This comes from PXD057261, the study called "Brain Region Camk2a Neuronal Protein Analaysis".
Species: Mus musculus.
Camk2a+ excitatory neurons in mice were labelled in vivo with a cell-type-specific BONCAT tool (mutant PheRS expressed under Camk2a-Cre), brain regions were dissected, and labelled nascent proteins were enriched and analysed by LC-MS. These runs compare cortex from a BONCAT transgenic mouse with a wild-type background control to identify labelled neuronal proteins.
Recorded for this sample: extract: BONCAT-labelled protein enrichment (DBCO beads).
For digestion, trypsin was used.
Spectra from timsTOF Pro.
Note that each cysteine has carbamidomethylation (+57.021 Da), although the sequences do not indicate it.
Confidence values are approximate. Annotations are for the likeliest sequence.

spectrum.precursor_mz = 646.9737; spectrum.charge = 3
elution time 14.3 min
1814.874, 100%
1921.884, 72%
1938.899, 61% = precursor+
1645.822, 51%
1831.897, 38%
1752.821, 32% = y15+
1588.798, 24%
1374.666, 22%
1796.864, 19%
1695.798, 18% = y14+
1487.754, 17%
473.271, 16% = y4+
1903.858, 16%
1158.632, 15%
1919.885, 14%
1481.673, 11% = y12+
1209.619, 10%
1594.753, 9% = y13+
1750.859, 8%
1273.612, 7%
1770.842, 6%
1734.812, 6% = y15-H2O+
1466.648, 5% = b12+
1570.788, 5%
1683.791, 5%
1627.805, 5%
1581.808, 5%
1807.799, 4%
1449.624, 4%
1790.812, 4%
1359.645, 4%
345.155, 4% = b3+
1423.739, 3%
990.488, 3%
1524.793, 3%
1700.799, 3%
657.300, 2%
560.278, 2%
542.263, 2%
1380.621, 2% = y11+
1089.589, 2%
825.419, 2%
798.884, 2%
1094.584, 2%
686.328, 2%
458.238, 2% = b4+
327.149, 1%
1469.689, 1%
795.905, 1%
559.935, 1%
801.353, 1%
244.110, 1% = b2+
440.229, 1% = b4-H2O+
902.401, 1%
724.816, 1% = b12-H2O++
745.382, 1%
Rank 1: WGTLTDCVVM[Dioxidation]RDPQTK
Posterior probability: 0.40